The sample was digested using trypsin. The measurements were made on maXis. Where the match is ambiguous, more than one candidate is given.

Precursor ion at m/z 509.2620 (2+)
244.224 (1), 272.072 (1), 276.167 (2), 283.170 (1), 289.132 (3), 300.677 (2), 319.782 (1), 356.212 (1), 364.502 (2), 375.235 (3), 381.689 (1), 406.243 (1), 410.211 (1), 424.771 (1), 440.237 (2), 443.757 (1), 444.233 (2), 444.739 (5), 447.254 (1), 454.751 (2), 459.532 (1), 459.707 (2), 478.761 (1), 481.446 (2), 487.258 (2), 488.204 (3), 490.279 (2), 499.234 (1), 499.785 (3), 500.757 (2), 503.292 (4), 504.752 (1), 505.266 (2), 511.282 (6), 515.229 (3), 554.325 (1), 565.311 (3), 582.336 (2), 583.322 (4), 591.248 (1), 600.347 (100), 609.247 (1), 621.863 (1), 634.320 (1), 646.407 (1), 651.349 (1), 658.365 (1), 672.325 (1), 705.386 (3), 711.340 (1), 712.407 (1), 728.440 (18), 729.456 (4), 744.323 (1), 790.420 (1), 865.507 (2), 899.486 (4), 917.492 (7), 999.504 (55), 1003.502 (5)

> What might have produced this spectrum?
EC[Carbamidomethyl]KPQVTR
How sure: firm, 99%

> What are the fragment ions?
272.07 = b2-H2O, 276.17 = y2, 289.13 = C[Carbamidomethyl]K internal, 300.68 = y5++, 356.21 = y6-NH3++, 375.24 = y3, 444.74 = y7++, 503.29 = y4, 515.23 = b4, 582.34 = y5-H2O, 583.32 = y5-NH3, 600.35 = y5, 728.44 = y6

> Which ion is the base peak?
Peak m/z 600.347 -> y5: the last 5 residues (PQVTR), charge 1+.

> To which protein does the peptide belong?
Vitronectin (VTN, P04004), residues 57 to 64.